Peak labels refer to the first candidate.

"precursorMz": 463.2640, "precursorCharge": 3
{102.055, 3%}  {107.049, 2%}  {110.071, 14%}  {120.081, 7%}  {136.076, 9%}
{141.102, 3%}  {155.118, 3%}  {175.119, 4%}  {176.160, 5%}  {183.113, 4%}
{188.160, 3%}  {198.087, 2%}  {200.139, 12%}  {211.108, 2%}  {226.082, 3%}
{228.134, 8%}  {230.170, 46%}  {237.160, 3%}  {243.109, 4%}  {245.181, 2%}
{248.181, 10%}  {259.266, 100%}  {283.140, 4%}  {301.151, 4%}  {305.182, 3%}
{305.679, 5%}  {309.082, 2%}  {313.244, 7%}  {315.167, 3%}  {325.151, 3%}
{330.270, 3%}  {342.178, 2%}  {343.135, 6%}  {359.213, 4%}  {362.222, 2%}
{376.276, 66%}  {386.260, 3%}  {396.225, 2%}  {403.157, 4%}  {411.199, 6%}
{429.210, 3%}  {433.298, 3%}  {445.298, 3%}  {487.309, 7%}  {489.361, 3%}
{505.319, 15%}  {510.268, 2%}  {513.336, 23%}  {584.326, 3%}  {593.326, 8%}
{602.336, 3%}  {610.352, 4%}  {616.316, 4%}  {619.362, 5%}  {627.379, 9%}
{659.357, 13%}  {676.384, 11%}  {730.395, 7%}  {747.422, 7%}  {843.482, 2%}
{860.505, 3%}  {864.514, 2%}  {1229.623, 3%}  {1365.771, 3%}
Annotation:
ion	m/z
y1	376.28
y2	505.32
y3	619.36
y4	676.38
y5	747.42
y6	860.51
b2	228.13
b3	342.18
b4	429.21
y2-H2O	487.31
y3-NH3	602.34
y4-NH3	659.36
y5-NH3	730.40
y6-NH3	843.48
b2-NH3	211.11
b3-NH3	325.15
b4-H2O	411.20
b5-H2O	510.27
a2	200.14
internal-AGN	243.11
internal-NSV-H2O	283.14
internal-NSV	301.15
internal-LNS	315.17
imm(E)	102.06
cleaved tag	230.17
Rank 1: NLNSVLAGNEK[TMT6plex]
Match probability: 0.99
Lower-ranked matches: none close
Modifications: a TMT 6/10/11-plex tag on K11 | Formula: C56[13C]4H103N16[15N]O20 | Calculated mass: 1386.7670 Da | Error: +2.3 ppm | Matched intensity: 46% | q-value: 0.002 | Protein: Arginase (rocF, P39138) | Residues: 65-75 | Protein's organism: Bacillus subtilis

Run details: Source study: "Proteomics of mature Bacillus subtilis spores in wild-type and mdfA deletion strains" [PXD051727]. This sample is of Bacillus subtilis PY79 origin. Sample details: strain: PY79; material: mature spores; extract: high pH reversed-phase peptide fraction; fraction: 2. Enzyme: trypsin. Note that the instrument was Orbitrap Fusion.